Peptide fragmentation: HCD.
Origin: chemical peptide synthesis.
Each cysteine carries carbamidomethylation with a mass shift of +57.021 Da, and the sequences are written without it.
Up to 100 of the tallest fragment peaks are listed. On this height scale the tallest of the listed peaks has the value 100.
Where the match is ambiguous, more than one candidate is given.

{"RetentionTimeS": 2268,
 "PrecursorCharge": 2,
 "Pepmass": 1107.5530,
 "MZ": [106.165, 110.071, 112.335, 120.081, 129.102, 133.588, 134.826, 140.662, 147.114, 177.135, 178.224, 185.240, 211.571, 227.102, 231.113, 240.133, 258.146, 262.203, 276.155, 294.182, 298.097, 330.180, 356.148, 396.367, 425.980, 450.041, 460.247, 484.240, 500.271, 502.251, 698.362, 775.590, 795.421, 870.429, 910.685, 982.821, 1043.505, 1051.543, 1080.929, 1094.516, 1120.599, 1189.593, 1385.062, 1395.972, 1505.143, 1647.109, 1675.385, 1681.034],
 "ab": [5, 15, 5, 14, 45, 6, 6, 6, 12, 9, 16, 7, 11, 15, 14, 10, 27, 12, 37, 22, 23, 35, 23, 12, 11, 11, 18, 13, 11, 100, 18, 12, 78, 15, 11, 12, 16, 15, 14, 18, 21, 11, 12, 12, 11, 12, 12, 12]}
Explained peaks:
- 120.081: imm. F
- 129.102: y_1-H2O
- 147.114: y_1
- 227.102: internal-PE
- 231.113: b_2-H2O
- 258.146: y_2-H2O
- 276.155: y_2
- 294.182: internal-PPV
- 330.180: b_3-H2O
- 356.148: internal-PEE
- 484.240: y_4-H2O
- 502.251: y_4
- 698.362: y_6
- 795.421: y_7
- 1094.516: b_10
- 1120.599: y_10
Best hit: FTVAMCGQKAPDLPPVPEEK
Confidence: fairly confident
Could also be: -
Modifications: only the fixed ones
Formula: C98H156N24O30S2
Calculated monoisotopic mass: 2213.0861 Da
Share of listed intensity explained: 57%
Precursor neutral mass: 2213.091 Da
Order taken from the database: F1-A10, P11-L13, P15-V16, P17-E18